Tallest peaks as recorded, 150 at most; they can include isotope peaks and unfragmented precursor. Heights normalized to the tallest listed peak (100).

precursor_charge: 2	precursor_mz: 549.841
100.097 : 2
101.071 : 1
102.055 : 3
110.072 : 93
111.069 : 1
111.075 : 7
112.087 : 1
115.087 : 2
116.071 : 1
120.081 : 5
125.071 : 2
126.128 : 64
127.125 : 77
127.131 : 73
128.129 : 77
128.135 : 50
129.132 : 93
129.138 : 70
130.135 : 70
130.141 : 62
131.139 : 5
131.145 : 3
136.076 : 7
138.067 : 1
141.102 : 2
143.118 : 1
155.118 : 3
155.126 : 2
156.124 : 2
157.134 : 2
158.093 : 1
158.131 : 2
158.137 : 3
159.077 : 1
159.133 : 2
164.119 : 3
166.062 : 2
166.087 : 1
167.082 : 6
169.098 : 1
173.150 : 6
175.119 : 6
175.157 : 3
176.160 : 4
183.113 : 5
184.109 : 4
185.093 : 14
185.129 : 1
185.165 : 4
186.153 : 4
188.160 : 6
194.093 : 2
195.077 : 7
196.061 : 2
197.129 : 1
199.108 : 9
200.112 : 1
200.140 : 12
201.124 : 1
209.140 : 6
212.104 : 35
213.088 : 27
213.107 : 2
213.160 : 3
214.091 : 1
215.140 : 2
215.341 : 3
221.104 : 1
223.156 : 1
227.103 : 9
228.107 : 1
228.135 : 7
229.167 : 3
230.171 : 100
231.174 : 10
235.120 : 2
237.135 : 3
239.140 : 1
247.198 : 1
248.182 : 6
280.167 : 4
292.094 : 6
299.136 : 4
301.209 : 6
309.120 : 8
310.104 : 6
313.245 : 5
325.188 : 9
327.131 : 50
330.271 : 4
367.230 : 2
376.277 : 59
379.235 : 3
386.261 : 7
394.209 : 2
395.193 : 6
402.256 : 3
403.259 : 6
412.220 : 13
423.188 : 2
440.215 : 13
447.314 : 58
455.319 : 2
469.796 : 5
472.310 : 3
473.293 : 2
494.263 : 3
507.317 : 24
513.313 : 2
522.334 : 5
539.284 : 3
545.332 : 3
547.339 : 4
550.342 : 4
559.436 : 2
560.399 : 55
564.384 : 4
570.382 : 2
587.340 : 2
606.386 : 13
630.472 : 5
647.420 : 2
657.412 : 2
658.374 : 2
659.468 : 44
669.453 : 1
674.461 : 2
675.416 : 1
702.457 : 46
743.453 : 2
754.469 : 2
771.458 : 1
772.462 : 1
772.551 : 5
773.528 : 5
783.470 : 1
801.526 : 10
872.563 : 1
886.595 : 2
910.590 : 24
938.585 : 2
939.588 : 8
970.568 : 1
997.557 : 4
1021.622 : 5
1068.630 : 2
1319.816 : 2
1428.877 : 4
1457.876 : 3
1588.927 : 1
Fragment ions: 376.277 is y1 +K[+229.1629], 447.314 is y2 +A, 560.399 is y3 +I, 659.468 is y4 +V, 772.551 is y5 +I, 886.595 is y6 +N, 213.088 is b2 +DP, 327.131 is b3 +N, 440.215 is b4 +I, 539.284 is b5 +V, 195.077 is b2-18, 309.120 is b3-18, 310.104 is b3-17, 423.188 is b4-17, 185.093 is a2, 299.136 is a3, 412.220 is a4, 325.188 is PNI internal, 230.171 is cleaved tag, 126.128 is reporter, 127.125 is reporter, 127.131 is reporter, 128.129 is reporter, 128.135 is reporter, 129.132 is reporter, 129.138 is reporter, 130.135 is reporter, 130.141 is reporter, 131.139 is reporter, 131.145 is reporter, 214.091 is b2 iso1, 231.174 is cleaved tag iso1
Putative IDs: {"DPNIVIAK[+229.1629]": "very strong, 99%"}
Modified residues: a TMT 6/10/11-plex tag on K8
Formula: C47[13C]4H88N11[15N]O14
Calculated mass: 1097.6647 Da
Matched intensity: 65%
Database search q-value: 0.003
Protein match: Protein disulfide-isomerase A3 (PDIA3, P30101)

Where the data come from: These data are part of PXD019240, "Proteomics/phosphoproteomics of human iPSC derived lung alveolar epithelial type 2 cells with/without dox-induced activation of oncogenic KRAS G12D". This sample is of Homo sapiens origin. Peptides were generated by digestion with trypsin. Source instrument: Q Exactive HF-X. The software merged each recognised isotope cluster into one peak at charge 1.